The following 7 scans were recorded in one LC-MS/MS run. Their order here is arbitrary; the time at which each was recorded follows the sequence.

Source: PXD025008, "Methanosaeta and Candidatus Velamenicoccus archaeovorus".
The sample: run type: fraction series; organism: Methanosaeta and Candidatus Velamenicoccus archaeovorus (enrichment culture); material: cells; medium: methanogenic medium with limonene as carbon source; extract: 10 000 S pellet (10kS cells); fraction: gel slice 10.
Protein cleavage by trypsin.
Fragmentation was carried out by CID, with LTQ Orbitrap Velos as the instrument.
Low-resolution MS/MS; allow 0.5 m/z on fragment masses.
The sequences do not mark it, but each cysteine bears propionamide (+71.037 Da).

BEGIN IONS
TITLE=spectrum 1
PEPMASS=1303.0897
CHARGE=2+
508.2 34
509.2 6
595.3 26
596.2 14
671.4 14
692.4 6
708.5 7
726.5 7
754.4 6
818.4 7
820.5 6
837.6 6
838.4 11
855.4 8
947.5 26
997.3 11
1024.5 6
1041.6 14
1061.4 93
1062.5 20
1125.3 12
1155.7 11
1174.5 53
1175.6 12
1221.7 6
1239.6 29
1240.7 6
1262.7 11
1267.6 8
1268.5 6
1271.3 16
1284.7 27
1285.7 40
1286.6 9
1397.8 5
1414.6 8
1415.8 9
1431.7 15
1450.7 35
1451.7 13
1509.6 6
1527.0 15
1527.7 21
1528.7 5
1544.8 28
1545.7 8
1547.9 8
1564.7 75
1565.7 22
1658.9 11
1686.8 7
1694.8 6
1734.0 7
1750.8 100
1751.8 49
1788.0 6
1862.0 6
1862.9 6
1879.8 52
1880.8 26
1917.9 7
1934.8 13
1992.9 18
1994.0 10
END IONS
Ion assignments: 508.2 is y_4, 671.4 is y_5 +Y, 818.4 is y_6 +M(ox), 947.5 is y_7 +E, 1061.4 is y_8 +N, 1174.5 is y_9 +I, 1450.7 is y_11 +FE, 1564.7 is y_12 +N, 1750.8 is y_14 +GE, 1879.8 is y_15 +E, 1992.9 is y_16 +L, 997.3 is y_16^2+, 1125.3 is y_19^2+ +ANA, 726.5 is b_7, 855.4 is b_8 +E, 1041.6 is b_10 +GE, 1155.7 is b_11 +N, 1431.7 is b_13 +FE, 1544.8 is b_14 +I, 1658.9 is b_15 +N, 1788.0 is b_16 +E, 1934.8 is b_17 +M(ox), 595.3 is b_6-H2O, 708.5 is b_7-H2O, 838.4 is b_8-NH3, 1024.5 is b_10-NH3, 1284.7 is b_12-H2O, 1414.6 is b_13-NH3, 1527.7 is b_14-NH3, 1917.9 is b_17-NH3, 1285.7 is b_12-NH3 or y_10-H2O, 509.2 is y_4 M+1, 1062.5 is y_8 M+1, 1175.6 is y_9 M+1, 1451.7 is y_11 M+1, 1528.7 is b_14-NH3 M+1, 1545.7 is b_14 M+1, 1565.7 is y_12 M+1, 1751.8 is y_14 M+1, 1880.8 is y_15 M+1, 1994.0 is y_16 M+1
Possible identities: {"ENLANALEGENFEINEM(ox)YPTYK": 0.99}
RT: 63.5 min

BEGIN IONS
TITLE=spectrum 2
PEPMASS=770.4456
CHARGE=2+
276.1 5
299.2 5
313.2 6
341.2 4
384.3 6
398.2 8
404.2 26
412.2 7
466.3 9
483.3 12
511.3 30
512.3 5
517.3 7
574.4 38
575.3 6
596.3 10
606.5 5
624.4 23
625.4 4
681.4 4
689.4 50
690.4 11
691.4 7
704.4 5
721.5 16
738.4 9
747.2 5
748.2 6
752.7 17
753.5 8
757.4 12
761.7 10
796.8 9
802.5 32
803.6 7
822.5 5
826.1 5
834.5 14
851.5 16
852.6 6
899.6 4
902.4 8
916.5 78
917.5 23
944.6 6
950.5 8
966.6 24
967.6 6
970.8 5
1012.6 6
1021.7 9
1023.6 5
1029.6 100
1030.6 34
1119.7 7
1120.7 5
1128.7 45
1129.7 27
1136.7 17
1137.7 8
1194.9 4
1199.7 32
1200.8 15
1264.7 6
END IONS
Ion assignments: 276.1 is y_2 +TR, 404.2 is y_3 +Q, 517.3 is y_4 +I, 574.4 is y_5 +G, 689.4 is y_6 +D, 802.5 is y_7 +L, 916.5 is y_8 +N, 1029.6 is y_9 +L, 1128.7 is y_10 +V, 1199.7 is y_11 +A, 341.2 is b_4, 412.2 is b_5 +A, 511.3 is b_6 +V, 624.4 is b_7 +L, 738.4 is b_8 +N, 851.5 is b_9 +L, 966.6 is b_10 +D, 1023.6 is b_11 +G, 1136.7 is b_12 +I, 1264.7 is b_13 +Q, 1012.6 is y_9-NH3, 606.5 is b_7-H2O, 721.5 is b_8-NH3, 834.5 is b_9-NH3, 1119.7 is b_12-NH3, 313.2 is a_4, 384.3 is a_5, 483.3 is a_6, 761.7 is precursor-H2O^2+, 512.3 is b_6 M+1, 575.3 is y_5 M+1, 625.4 is b_7 M+1, 690.4 is y_6 M+1, 803.6 is y_7 M+1, 852.6 is b_9 M+1, 917.5 is y_8 M+1, 967.6 is b_10 M+1, 1030.6 is y_9 M+1, 1120.7 is b_12-NH3 M+1, 1129.7 is y_10 M+1, 1137.7 is b_12 M+1, 1200.8 is y_11 M+1
Possible identities: {"LGGIAVLNLDGIQTR": 0.99}
RT: 63.0 min

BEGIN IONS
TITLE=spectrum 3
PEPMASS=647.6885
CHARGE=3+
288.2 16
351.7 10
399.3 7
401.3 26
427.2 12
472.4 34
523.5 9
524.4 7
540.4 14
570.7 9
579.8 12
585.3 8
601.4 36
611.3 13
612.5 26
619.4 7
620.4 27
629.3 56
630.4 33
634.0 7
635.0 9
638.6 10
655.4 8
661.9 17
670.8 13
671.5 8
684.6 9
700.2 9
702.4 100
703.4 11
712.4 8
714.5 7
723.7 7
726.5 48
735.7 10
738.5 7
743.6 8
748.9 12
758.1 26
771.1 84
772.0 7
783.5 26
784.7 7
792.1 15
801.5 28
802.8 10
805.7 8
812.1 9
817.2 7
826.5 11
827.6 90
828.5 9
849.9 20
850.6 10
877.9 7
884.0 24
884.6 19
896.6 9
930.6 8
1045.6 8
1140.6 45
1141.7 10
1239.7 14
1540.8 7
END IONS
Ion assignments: 288.2 is y_2 +LR, 401.3 is y_3 +L, 472.4 is y_4 +A, 601.4 is y_5 +E, 702.4 is y_6 +T, 351.7 is y_6^2+, 801.5 is y_7 +V, 930.6 is y_8 +E, 1045.6 is y_9 +D, 523.5 is y_9^2+, 579.8 is y_10^2+ +L, 758.1 is y_14^2+, 849.9 is y_16^2+ +AI, 427.2 is b_4, 540.4 is b_5 +L, 655.4 is b_6 +D, 712.4 is b_7 +G, 896.6 is b_9 +AL, 1140.6 is b_11 +DE, 1239.7 is b_12 +V, 620.4 is b_12^2+, 670.8 is b_13^2+ +T, 735.7 is b_14^2+ +E, 1540.8 is b_15 +A, 771.1 is b_15^2+, 827.6 is b_16^2+ +L, 884.0 is b_17^2+ +L, 635.0 is y_12-H2O^2+, 748.9 is y_14-H2O^2+, 805.7 is y_15-H2O^2+, 611.3 is b_12-H2O^2+, 661.9 is b_13-H2O^2+, 726.5 is b_14-H2O^2+, 399.3 is a_4, 570.7 is b_11^2+ or y_10-H2O^2+, 783.5 is b_8 or y_7-H2O, 703.4 is y_6 M+1, 1141.7 is b_11 M+1
Possible identities: {"LEAILDGALDEVTEALLR": 0.99}
RT: 76.4 min

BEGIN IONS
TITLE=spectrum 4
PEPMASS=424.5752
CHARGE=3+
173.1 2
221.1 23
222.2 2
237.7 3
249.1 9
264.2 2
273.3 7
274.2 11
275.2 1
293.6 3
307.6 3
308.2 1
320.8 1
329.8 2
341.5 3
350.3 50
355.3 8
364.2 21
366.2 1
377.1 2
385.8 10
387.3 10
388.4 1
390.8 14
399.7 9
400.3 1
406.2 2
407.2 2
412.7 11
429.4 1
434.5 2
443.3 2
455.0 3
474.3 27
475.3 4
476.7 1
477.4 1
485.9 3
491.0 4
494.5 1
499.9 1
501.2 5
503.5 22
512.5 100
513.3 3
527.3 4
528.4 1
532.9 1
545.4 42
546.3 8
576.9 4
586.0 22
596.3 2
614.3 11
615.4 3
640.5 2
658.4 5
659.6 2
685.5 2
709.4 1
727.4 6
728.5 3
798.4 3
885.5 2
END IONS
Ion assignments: 274.2 is y_2 +VR, 387.3 is y_3 +L, 474.3 is y_4 +S, 237.7 is y_4^2+, 545.4 is y_5 +A, 273.3 is y_5^2+, 658.4 is y_6 +I, 329.8 is y_6^2+, 455.0 is y_8^2+ +HI, 512.5 is y_9^2+ +D, 586.0 is y_10^2+ +F, 249.1 is b_2 +TF, 501.2 is b_4 +DH, 614.3 is b_5 +I, 307.6 is b_5^2+, 727.4 is b_6 +I, 798.4 is b_7 +A, 399.7 is b_7^2+, 885.5 is b_8 +S, 527.3 is y_5-H2O, 640.5 is y_6-H2O, 503.5 is y_9-H2O^2+, 576.9 is y_10-H2O^2+, 355.3 is b_6-H2O^2+, 491.0 is b_9-H2O^2+, 221.1 is a_2, 364.2 is b_3 or b_6^2+, 390.8 is b_7-H2O^2+ or y_10^3+, 388.4 is y_3 M+1, 475.3 is y_4 M+1, 528.4 is y_5-H2O M+1, 546.3 is y_5 M+1, 615.4 is b_5 M+1, 659.6 is y_6 M+1, 728.5 is b_6 M+1
Possible identities: {"TFDHIIASLVR": 0.99}
RT: 60.1 min

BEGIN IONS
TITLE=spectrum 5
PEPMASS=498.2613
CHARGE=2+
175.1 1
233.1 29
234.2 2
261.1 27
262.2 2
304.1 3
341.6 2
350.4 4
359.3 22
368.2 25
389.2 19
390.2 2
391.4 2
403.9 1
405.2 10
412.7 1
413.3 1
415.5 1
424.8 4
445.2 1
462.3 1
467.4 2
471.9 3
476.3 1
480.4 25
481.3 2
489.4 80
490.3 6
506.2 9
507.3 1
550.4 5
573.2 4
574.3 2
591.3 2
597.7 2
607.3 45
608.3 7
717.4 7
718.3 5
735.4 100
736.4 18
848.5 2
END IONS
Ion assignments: 175.1 is y_1 +R, 304.1 is y_2 +E, 405.2 is y_3 +T, 506.2 is y_4 +T, 607.3 is y_5 +T, 735.4 is y_6 +Q, 368.2 is y_6^2+, 424.8 is y_7^2+ +I, 261.1 is b_2 +FI, 389.2 is b_3 +Q, 490.3 is b_4 +T, 591.3 is b_5 +T, 717.4 is y_6-H2O, 359.3 is y_6-H2O^2+, 573.2 is b_5-H2O, 233.1 is a_2, 489.4 is precursor-H2O^2+, 390.2 is b_3 M+1, 507.3 is y_4 M+1, 608.3 is y_5 M+1, 736.4 is y_6 M+1
Possible identities: {"FIQTTTER": 0.99}
RT: 17.9 min

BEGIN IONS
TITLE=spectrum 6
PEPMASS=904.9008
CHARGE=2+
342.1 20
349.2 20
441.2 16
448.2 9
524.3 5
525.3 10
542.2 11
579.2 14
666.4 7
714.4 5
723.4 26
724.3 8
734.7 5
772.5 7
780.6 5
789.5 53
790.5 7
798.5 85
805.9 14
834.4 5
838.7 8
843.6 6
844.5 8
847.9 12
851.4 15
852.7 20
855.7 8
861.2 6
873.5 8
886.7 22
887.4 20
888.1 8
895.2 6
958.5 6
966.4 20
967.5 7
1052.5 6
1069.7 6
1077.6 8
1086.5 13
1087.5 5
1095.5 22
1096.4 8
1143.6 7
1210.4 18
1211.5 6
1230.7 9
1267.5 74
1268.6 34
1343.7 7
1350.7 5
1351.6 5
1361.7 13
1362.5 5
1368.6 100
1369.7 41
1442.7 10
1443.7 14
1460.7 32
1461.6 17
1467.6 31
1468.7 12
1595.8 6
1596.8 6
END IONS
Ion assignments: 349.2 is y_3 +SDK, 448.2 is y_4 +V, 579.2 is y_5 +M, 666.4 is y_6 +S, 723.4 is y_7 +G, 851.4 is y_8 +Q, 966.4 is y_9 +D, 1095.5 is y_10 +E, 1210.4 is y_11 +D, 1267.5 is y_12 +G, 1368.6 is y_13 +T, 1467.6 is y_14 +V, 1595.8 is y_15 +Q, 798.5 is y_15^2+, 847.9 is y_16^2+ +V, 342.1 is b_3 +NVQ, 441.2 is b_4 +V, 542.2 is b_5 +T, 714.4 is b_7 +GD, 958.5 is b_9 +ED, 1086.5 is b_10 +Q, 1143.6 is b_11 +G, 1230.7 is b_12 +S, 1361.7 is b_13 +M, 1460.7 is b_14 +V, 834.4 is y_8-NH3, 1077.6 is y_10-H2O, 1351.6 is y_13-NH3, 789.5 is y_15-H2O^2+, 524.3 is b_5-H2O, 525.3 is b_5-NH3, 1442.7 is b_14-H2O, 724.3 is y_7 M+1, 967.5 is y_9 M+1, 1087.5 is b_10 M+1, 1096.4 is y_10 M+1, 1211.5 is y_11 M+1, 1268.6 is y_12 M+1, 1362.5 is b_13 M+1, 1369.7 is y_13 M+1, 1461.6 is b_14 M+1, 1468.7 is y_14 M+1, 1596.8 is y_15 M+1
Possible identities: {"NVQVTGDEDQGSMVSDK": 0.99}
RT: 29.0 min

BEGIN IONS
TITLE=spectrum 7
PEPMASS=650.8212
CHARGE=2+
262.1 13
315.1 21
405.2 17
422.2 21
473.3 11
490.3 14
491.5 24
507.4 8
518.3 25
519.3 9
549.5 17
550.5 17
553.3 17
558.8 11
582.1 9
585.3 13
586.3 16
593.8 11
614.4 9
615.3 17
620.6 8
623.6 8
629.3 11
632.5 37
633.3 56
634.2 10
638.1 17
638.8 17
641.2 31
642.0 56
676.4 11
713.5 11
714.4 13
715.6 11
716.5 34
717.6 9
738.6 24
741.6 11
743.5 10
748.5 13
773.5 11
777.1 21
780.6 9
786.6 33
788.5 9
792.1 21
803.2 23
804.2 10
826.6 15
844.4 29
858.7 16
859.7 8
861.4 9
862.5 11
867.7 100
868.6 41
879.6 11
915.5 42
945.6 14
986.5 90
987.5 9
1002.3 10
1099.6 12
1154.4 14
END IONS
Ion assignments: 422.2 is y_3 +FQK, 553.3 is y_4 +M, 716.5 is y_5 +Y, 844.4 is y_6 +Q, 915.5 is y_7 +A, 986.5 is y_8 +A, 1099.6 is y_9 +I, 593.8 is y_10^2+ +S, 315.1 is b_3 +NSI, 585.3 is b_6 +AAQ, 748.5 is b_7 +Y, 1154.4 is b_10 +MFQ, 861.4 is b_8-H2O, 642.0 is precursor-H2O^2+, 717.6 is y_5 M+1, 987.5 is y_8 M+1
Possible identities: {"NSIAAQYMFQK": 0.99}
RT: 43.0 min